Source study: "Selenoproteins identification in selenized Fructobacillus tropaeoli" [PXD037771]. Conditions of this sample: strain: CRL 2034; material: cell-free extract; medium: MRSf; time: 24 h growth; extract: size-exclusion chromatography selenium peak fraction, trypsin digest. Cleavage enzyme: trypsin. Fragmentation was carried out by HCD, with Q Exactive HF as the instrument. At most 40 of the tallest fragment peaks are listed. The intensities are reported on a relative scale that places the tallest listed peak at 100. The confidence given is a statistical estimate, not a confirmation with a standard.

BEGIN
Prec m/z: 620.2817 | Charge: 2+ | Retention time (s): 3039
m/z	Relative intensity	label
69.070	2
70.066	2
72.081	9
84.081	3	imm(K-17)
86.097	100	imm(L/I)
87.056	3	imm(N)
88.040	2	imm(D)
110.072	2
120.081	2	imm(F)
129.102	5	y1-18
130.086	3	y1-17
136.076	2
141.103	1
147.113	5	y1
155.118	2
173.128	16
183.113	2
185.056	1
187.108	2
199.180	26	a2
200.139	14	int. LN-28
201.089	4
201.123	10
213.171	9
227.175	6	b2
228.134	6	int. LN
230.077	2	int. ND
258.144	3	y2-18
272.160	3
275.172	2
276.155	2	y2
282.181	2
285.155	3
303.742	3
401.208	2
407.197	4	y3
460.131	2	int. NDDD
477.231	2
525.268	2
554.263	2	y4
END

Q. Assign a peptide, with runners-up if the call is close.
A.
- ILNDDDFMEK (confidence 99%)

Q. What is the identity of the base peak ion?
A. You are looking at imm(L/I) at m/z 86.097, which corresponds to the immonium ion of leucine or isoleucine.

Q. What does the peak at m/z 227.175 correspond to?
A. m/z 227.175 is identified as b2, representing the first 2 residues (IL), charge 1+.